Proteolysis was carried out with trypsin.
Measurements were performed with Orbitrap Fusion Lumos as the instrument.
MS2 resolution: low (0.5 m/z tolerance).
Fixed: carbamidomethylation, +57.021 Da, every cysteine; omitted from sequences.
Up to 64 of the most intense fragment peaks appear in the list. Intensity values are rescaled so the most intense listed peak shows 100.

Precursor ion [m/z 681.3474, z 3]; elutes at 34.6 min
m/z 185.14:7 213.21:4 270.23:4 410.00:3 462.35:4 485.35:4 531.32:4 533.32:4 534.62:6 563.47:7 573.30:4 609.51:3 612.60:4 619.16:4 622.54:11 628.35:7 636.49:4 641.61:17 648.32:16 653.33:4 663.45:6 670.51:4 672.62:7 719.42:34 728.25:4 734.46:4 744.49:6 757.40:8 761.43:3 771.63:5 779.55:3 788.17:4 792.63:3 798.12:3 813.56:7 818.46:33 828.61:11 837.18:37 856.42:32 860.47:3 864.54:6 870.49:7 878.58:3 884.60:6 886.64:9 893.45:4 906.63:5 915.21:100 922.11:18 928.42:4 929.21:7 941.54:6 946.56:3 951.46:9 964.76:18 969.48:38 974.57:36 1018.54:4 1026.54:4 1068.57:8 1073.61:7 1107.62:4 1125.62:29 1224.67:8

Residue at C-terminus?
Lysine, symbol K.

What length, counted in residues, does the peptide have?
Its length is 21 residues.

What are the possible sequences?
VPAGTDEGELVGVVADADTVK (99%)

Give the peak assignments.
969.48: b10 | 974.57: y10 | 719.42: y7 | 818.46: y8 | 856.42: b9 | 1125.62: b12 | 648.32: y6 | 951.46: b10-H2O | 1224.67: b13 | 1068.57: b11 | 563.47: b12++ | 1073.61: y11 | 533.32: y5 | 485.35: b10++ | 462.35: y4 | 1107.62: b12-H2O

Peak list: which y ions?
y4, y5, y6, y7, y8, y10 and y11.